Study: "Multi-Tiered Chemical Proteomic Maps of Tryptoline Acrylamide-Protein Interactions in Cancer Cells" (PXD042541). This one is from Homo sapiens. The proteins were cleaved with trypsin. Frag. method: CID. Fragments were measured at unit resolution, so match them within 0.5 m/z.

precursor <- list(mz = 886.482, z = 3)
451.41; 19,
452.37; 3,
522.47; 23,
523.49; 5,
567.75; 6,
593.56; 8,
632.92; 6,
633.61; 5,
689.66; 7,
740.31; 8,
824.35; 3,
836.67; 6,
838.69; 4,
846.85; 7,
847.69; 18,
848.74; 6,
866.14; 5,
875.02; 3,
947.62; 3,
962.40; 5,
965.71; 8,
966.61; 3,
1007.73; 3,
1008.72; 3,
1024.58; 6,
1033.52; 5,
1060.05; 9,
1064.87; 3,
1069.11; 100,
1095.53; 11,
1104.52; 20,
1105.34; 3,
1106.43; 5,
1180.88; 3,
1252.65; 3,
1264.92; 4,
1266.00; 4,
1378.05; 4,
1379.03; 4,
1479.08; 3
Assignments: 451.41 [y1], 452.37 [y1 M+1], 522.47 [y2], 523.49 [y2 M+1], 593.56 [y3], 633.61 [b3], 689.66 [b10^2], 836.67 [y5], 847.69 [b5], 848.74 [b5 M+1], 947.62 [y6-18], 965.71 [y6], 966.61 [y6 M+1], 1007.73 [b6], 1064.87 [y7], 1095.53 [b18-18^2], 1104.52 [b18^2], 1264.92 [b9], 1266.00 [b9 M+1], 1378.05 [b10], 1379.03 [b10 M+1], 1479.08 [b11]
Peptide call: [TMTpro]-SIQTIC[Carbamidomethyl]SGLLTDVEDQAAK[TMTpro]
Certainty: near certain
Modifications: a TMTpro tag on the N-terminus, carbamidomethylation on C6 and a TMTpro tag on K19; Calculated mass: 2656.4239 Da; Matched intensity: 48%; Backbone bonds with an ion: 12 of 18; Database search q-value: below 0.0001; Protein match: Lysine-specific demethylase RSBN1L (RSBN1L, Q6PCB5); Position in protein: 275-293; Neutral mass: 2656.424 Da; Residues whose order the peaks leave open: S1-Q3, T4-I5, S7-L9, D15-Q16